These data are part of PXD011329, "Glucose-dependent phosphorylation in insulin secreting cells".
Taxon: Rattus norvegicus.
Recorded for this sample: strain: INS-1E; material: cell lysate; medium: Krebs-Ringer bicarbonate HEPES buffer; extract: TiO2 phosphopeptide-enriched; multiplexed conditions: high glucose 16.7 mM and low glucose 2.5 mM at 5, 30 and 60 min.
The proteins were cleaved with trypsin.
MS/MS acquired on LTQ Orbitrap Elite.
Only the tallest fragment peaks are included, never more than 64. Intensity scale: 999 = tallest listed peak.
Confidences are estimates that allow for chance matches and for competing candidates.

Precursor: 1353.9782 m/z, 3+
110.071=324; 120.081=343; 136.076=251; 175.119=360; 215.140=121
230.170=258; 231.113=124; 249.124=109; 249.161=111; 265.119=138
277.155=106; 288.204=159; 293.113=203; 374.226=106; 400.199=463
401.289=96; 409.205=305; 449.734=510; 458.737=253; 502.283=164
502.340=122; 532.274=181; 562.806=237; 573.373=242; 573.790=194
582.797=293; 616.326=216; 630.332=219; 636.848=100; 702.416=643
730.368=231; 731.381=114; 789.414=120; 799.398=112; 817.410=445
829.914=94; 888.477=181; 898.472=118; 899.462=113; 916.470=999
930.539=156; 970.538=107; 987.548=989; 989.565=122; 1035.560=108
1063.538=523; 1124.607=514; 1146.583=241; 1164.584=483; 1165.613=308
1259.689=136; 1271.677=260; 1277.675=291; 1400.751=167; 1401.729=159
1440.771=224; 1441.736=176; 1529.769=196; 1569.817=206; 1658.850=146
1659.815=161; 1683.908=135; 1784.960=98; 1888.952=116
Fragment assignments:
175.119: y1
288.204: y2
401.289: y3
502.340: y4
573.373: y5
702.416: y6
930.539: y8
987.548: y9
1124.607: y10
562.806: y10^2
1271.677: y11
1529.769: y13
829.914: y14^2
374.226: b2
502.283: b3
616.326: b4
730.368: b5
817.410: b6
916.470: b7
1063.538: b8
1164.584: b9
1277.675: b10
799.398: b6-H2O
1146.583: b9-H2O
888.477: a7
215.140: int. TL
231.113: int. FT-H2O
249.124: int. FT
249.161: int. LY-CO
265.119: int. YE-CO
277.155: int. LY
293.113: int. YE
110.071: Imm-H
120.081: Imm-F
136.076: Imm-Y
230.170: whole tag
Peptide: (+229.16)-SGQNNSVFTLYELTSGEDTEEEEFHGLDEATLLR - 99%
Modified residues: a TMT 6/10/11-plex tag on the N-terminus; Formula: C172[13C]4H268N43[15N]O66; Share of listed intensity explained: 65%; Bond coverage: 21 of 33